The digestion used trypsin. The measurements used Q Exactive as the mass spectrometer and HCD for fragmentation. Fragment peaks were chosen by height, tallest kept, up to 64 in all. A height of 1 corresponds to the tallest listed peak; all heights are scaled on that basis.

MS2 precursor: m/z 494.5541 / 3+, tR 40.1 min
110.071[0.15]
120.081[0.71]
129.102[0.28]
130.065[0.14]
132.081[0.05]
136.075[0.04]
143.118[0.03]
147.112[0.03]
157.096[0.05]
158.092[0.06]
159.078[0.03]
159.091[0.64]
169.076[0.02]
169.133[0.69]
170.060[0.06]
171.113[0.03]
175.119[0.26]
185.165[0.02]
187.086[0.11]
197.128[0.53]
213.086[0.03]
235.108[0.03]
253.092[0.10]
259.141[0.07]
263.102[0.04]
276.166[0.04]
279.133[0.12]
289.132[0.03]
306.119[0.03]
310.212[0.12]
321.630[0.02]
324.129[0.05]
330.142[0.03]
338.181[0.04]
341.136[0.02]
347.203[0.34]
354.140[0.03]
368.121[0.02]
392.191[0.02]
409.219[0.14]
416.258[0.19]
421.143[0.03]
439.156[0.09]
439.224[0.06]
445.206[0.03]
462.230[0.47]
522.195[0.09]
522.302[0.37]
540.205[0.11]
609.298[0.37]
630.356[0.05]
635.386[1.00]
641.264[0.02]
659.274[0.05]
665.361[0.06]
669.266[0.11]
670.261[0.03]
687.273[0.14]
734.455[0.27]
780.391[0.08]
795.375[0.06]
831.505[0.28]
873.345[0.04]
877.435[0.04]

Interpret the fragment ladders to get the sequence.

The precursor ion (m/z 494.5541, charge 3+) has a neutral mass of 1480.640 Da.

y series from the C-terminal end, starting value H2O + H+ (19.018):
y1 175.119: +156.101 = R
y2 276.166: +101.047 = T
y3 347.203: +71.037 = A
y4 462.230: +115.027 = D
y5 609.298: +147.068 = F
y6 795.375: +186.077 = W
The last y ion falls 686.27 short of MH+, which corresponds to a stretch of undetermined residues

b series from the N-terminal end, starting value H+ (1.007):
b? 324.129: +323.122 = possibly H + W (order not shown)
b? 439.156: +115.027 = D
b? 540.205: +101.049 = T
b? 687.273: +147.068 = F
b? 873.345: +186.072 = W

Partial sequence: [gap 323.122]DTFWFDATR.

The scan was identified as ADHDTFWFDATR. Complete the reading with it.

323.122: ADH, 323.123 by calculation
Whole peptide: calculated 1480.637 Da, measured 1480.640.

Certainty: very strong
Peak assignments: {"y1 +R": 175.119, "y2 +T": 276.166, "y3 +A": 347.203, "y4 +D": 462.230, "y5 +F": 609.298, "y6 +W": 795.375, "b3 +ADH": 324.129, "b4 +D": 439.156, "b5 +T": 540.205, "b6 +F": 687.273, "b7 +W": 873.345, "y1-NH3": 158.092, "y2-NH3": 259.141, "y4-NH3": 445.206, "b3-H2O": 306.119, "b4-H2O": 421.143, "b5-H2O": 522.195, "b6-H2O": 669.266, "a2": 159.078, "a6": 659.274, "int FD-CO": 235.108, "int DH": 253.092, "int FD": 263.102, "int HDT": 354.140, "int DHD": 368.121, "immonium H": 110.071, "immonium F": 120.081, "immonium W": 159.091}